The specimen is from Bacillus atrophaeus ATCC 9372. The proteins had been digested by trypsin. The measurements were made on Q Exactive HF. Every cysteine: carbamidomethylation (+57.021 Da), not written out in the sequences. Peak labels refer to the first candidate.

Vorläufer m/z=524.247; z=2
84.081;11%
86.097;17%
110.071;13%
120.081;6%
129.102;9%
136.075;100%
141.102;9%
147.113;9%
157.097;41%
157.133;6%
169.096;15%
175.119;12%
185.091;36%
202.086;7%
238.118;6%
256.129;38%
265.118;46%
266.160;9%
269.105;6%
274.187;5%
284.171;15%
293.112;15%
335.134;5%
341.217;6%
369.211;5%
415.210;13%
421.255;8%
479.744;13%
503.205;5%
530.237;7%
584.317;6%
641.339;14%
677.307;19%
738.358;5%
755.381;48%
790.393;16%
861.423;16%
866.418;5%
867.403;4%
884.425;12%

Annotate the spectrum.
175.119 y1; 274.187 y2; 421.255 y3; 584.317 y4; 641.339 y5; 755.381 y6; 884.425 y7; 293.112 b2; 738.358 y6-NH3; 866.418 y7-H2O; 867.403 y7-NH3; 265.118 a2; 335.134 int(NGY); 120.081 Imm-F; 136.075 Imm-Y

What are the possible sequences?
1. YENGYFVR: 99%
Another precursor seems to contribute: SPALFDMHK (2+), giving 147.113 y1; 185.091 b2; 256.129 b3; 284.171 y2; 369.211 b4; 415.210 y3; 530.237 y4; 677.307 y5; 790.393 y6; 861.423 y7